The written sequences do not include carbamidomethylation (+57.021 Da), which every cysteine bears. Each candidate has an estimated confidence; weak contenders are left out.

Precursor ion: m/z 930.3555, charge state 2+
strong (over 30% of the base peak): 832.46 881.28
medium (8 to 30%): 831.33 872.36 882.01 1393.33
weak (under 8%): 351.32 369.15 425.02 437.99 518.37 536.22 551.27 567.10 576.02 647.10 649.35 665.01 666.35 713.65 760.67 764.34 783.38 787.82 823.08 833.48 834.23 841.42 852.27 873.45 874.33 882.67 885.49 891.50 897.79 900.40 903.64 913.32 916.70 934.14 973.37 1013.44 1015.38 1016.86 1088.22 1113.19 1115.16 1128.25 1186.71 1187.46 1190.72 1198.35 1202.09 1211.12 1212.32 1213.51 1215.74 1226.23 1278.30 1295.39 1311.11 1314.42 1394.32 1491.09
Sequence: GVYQKAS[+79.9663]DS[+79.9663]DLS[+79.9663]PPR
Reliability: high
PTMs: phosphorylation on S7, phosphorylation on S9 and phosphorylation on S12
Chemical formula: C69H113N20O34P3
Calculated mass: 1858.6941 Da
Mass error: +1.3 ppm
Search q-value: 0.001
Protein match: BUD13 homolog (Bud13, Q8R149)
Position in protein: 365-379
Neutral mass: 1858.696 Da
Residues whose order the peaks leave open: G1-A6, S7-D10, L11-S12, P13-R15
Fragment ions: 369.15 [y3], 649.35 [y5], 647.10 [b6], 1211.12 [b10], 551.27 [y5-H3PO4], 1115.16 [y9-H3PO4], 1314.42 [y11-H3PO4], 831.33 [b8-H3PO4], 1113.19 [b10-H3PO4], 1393.33 [b12-H3PO4], 881.28 [precursor-H3PO4++]

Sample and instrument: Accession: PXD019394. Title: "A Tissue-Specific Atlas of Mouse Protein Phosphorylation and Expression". Taxon: Mus musculus. Sample details: run type: fraction series; material: testis; extract: phosphopeptides, SCX-IMAC enrichment; fraction: 3. The proteins underwent trypsin digestion. The measurements used LTQ Orbitrap as the mass spectrometer and CID for fragmentation. The fragment scans are low resolution (about ±0.5 m/z).